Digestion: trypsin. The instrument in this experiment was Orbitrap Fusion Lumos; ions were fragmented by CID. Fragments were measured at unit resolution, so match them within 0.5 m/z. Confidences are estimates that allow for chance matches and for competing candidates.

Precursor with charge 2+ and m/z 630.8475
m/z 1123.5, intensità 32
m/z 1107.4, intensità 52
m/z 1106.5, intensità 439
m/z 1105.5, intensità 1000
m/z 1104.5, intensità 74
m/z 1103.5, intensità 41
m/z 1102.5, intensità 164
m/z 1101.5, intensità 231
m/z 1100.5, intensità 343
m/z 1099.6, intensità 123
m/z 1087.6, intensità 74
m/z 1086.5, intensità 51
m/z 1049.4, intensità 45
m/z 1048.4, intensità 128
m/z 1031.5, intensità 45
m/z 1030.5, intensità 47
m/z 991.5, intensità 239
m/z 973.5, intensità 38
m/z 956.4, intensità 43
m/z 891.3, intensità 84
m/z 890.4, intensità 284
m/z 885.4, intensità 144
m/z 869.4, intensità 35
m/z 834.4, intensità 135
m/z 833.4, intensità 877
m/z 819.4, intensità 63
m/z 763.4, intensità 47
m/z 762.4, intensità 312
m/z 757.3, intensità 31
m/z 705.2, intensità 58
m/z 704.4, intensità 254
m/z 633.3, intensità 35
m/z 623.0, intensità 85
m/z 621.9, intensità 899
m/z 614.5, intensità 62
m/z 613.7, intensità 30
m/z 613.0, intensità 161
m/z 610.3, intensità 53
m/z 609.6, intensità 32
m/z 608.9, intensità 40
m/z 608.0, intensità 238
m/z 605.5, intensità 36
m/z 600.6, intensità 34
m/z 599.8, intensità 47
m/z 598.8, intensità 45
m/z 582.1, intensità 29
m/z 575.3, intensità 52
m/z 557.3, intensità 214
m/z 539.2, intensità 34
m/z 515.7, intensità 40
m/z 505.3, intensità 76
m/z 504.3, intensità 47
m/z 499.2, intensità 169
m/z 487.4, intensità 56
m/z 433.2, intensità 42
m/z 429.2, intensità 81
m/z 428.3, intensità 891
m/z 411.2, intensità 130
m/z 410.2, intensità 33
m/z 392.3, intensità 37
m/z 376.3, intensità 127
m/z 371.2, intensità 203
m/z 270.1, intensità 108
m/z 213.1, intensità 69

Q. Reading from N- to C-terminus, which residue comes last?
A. Arginine, i.e. R.

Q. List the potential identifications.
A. {"[TMTpro]-AGAAEEPGVR": "almost certain"}

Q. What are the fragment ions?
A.
y5-H2O++ 270.1
b1 376.3
y4-H2O 410.2
y4-NH3 411.2
y4 428.3
y4 isotope 429.2
b2 433.2
b3 504.3
y5-H2O 539.2
y5 557.3
b4 575.3
precursor-H2O++ 621.9
b5 704.4
b5 isotope 705.2
y7 757.3
b6 833.4
b6 isotope 834.4
y9 885.4
b9 1086.5

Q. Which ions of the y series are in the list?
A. y4, y5, y7 and y9.

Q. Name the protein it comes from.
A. Phospholipid transfer protein C2CD2L (C2CD2L, O14523), residues 77 to 86.

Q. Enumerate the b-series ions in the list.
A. b1, b2, b3, b4, b5, b6 and b9.